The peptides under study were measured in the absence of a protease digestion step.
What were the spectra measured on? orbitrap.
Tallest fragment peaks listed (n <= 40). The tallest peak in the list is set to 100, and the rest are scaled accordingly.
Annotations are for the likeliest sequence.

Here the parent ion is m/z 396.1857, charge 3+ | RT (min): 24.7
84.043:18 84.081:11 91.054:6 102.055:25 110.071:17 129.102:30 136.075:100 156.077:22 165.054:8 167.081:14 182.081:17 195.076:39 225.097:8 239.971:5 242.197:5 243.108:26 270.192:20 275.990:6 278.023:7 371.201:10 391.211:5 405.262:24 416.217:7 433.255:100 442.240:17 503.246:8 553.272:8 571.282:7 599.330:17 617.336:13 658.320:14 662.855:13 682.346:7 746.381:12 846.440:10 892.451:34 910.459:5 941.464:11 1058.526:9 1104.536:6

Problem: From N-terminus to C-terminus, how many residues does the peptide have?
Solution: Residue count: 9.

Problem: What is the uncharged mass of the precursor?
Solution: Applying (m/z − 1.00728) × 3 yields 1185.535 Da.

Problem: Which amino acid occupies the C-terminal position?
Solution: Residue: tyrosine (Y).

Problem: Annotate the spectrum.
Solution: y1 +Y 182.081 | y5 682.346 | y6(2+) +V 391.211 | y7 +E 910.459 | b8(2+) 503.246 | y7-H2O 892.451 | b8-CH4SO 941.464 | a1 102.055 | imm E-H2O 84.043 | imm K-NH3 84.081 | imm Y 136.075

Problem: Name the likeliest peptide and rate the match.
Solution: EM(ox)EVKRESY 0.99
Further peaks fit a co-eluting peptide: RLYPSEAKSH [z=3] - y1 156.077 | y2 243.108 | b2 270.192 | y3 371.201 | b3 433.255 | y4 442.240 | y5 571.282 | b5 617.336 | b6 746.381